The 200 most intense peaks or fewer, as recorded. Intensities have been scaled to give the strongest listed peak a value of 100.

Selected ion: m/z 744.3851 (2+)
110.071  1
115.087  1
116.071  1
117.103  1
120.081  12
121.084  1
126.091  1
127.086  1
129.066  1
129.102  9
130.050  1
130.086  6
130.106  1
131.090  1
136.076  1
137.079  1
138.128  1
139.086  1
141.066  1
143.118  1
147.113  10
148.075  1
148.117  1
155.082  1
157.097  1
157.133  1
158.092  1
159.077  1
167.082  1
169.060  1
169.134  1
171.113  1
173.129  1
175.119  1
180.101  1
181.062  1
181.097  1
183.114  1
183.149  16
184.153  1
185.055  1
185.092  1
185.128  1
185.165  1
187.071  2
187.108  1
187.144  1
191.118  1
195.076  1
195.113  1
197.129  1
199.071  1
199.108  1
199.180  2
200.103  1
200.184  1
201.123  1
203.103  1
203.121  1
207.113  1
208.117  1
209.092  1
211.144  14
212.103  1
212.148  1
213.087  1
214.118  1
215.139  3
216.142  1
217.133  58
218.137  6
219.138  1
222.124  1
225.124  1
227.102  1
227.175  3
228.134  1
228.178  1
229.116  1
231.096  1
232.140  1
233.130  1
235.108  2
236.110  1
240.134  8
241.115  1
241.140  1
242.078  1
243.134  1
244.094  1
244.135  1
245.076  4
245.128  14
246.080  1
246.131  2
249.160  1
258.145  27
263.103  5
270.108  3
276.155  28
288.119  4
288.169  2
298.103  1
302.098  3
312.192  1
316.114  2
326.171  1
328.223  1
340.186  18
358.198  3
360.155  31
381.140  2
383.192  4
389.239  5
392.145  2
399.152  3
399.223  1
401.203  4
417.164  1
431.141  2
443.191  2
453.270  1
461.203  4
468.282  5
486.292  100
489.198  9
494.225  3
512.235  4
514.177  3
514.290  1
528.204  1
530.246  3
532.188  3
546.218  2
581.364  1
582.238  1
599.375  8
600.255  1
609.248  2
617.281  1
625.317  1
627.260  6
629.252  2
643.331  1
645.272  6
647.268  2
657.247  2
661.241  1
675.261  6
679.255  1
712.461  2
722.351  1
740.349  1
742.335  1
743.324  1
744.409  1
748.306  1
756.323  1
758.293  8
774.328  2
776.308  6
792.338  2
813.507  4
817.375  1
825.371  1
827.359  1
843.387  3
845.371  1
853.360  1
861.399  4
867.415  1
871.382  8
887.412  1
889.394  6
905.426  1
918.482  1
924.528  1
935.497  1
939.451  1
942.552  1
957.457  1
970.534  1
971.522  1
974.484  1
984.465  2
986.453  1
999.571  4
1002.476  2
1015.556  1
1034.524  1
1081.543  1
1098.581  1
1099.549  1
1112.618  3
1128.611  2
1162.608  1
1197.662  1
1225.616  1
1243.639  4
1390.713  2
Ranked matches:
* PFDEGETLIPIEK (prob. 99%)
Formula: C68H106N14O23; Monoisotopic mass: 1486.7555 Da; Error: +0.1 ppm; Share of listed intensity explained: 82%; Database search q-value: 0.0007; Precursor neutral mass: 1486.756 Da; Order not fixed by the main ion series: none
Explained peaks: imm F at 120.081; imm F 13C at 121.084; y1-H2O at 129.102; y1-NH3 at 130.086; y1-H2O 13C at 130.106; y1-NH3 13C at 131.090; y1 at 147.113; y1 13C at 148.117; int. EG-CO at 159.077; int. EG-H2O at 169.060; int. IP-CO at 183.149; int. IP-CO 13C at 184.153; int. EG at 187.071; int. TL-CO at 187.144; int. TL-H2O at 197.129; int. LI-CO at 199.180; int. LI-CO 13C at 200.184; int. ET-CO at 203.103; int. IP at 211.144; int. IP 13C at 212.148; int. ET-H2O at 213.087; int. TL at 215.139; int. TL 13C at 216.142; a2 at 217.133; a2 13C at 218.137; a2 13C2 at 219.138; int. IE-H2O at 225.124; int. LI at 227.175; int. LI 13C at 228.178; int. ET at 231.096; int. FD-CO at 235.108; int. FD-CO 13C at 236.110; int. IE at 243.134; int. IE 13C at 244.135; int. DE at 245.076; b2 at 245.128; int. DE 13C at 246.080; b2 13C at 246.131; y2-H2O at 258.145; int. FD at 263.103; int. GET-H2O at 270.108; y2 at 276.155; int. GET at 288.119; int. EGE-H2O at 298.103; int. DEG at 302.098; int. EGE at 316.114; int. TLI at 328.223; int. PIE at 340.186; b3 at 360.155; y3 at 389.239; int. FDE at 392.145; int. GETL at 401.203; int. EGET at 417.164; int. DEGE at 431.141; int. IPIE at 453.270; a4 at 461.203; y4-H2O at 468.282; y4 at 486.292; b4 at 489.198; b5-H2O at 528.204; b5 at 546.218; y5-H2O at 581.364; y5 at 599.375; a6 at 647.268; b6-H2O at 657.247; b6 at 675.261; y6 at 712.461; b7-H2O at 758.293; b7 at 776.308; y7 at 813.507; a8 at 861.399; b8-H2O at 871.382; b8 at 889.394; y8 at 942.552; a9 at 974.484; b9-H2O at 984.465; y9 at 999.571; b9 at 1002.476; y10 at 1128.611; y11 at 1243.639; y12 at 1390.713

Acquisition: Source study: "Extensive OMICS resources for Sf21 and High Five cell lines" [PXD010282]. Organisms in this study: Spodoptera frugiperda and Trichoplusia ni. Experimental condition: strain: Sf21; material: cells; extract: tryptic peptides, high pH reversed-phase prefractionated; method: MaxQuant Andromeda peak list, HCD FTMS. The protease here was trypsin. The peak lists were processed by MaxQuant, which moves fragments of known charge to their 1+ m/z.